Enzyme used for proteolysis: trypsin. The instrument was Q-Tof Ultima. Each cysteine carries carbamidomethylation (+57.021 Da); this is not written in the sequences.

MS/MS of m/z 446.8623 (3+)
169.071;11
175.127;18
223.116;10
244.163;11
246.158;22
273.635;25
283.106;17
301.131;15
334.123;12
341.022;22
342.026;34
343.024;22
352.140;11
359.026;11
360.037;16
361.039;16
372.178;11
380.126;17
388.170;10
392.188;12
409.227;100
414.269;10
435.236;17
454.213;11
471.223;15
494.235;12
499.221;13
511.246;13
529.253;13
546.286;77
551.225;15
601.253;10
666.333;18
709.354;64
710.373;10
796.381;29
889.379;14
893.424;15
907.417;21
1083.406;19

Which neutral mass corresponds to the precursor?
The calculation (m/z − 1.00728) × 3 returns 1337.565 Da.

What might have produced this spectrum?
EGNNQSYHYAR [confident]

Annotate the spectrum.
246.158: y2; 283.106: b3-H2O; 301.131: int. YH; 388.170: int. SYH; 392.188: y3-NH3; 409.227: y3; 454.213: y7-NH3^2+; 511.246: y8-NH3^2+; 529.253: y4-NH3; 546.286: y4; 551.225: int. SYHY; 709.354: y5; 796.381: y6; 907.417: y7-NH3

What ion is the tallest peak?
The peak at m/z 409.227 comes from y3, that is, the last 3 residues (YAR), charge 1+.